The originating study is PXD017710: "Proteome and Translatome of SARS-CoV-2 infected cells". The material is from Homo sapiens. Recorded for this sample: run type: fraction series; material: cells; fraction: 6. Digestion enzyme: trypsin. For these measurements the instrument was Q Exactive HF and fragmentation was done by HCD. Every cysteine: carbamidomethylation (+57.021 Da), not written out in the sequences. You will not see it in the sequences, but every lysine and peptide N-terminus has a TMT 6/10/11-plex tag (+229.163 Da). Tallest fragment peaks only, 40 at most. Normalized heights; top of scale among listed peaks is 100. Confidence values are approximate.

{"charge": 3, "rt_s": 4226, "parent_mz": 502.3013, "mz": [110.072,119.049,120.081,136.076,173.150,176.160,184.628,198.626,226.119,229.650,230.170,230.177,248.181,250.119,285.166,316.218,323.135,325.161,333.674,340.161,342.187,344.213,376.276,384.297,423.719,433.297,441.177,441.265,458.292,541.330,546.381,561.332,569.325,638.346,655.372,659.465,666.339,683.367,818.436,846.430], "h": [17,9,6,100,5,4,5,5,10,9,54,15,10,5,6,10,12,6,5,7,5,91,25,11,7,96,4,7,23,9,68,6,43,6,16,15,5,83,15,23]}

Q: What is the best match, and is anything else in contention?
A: NPQNYLLGK
Assignment confidence: firm

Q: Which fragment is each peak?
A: immonium Y (136.08) | int(PQ) (226.12) | whole tag (230.17) | a1 (316.22) | int(PQN) (340.16) | b1 (344.21) | y1 (376.28) | y2 (433.30) | b2 (441.27) | a3 (541.33) | y3 (546.38) | b3 (569.33) | a4 (655.37) | y4 (659.47) | b4-NH3 (666.34) | b4 (683.37) | a5 (818.44) | b5 (846.43)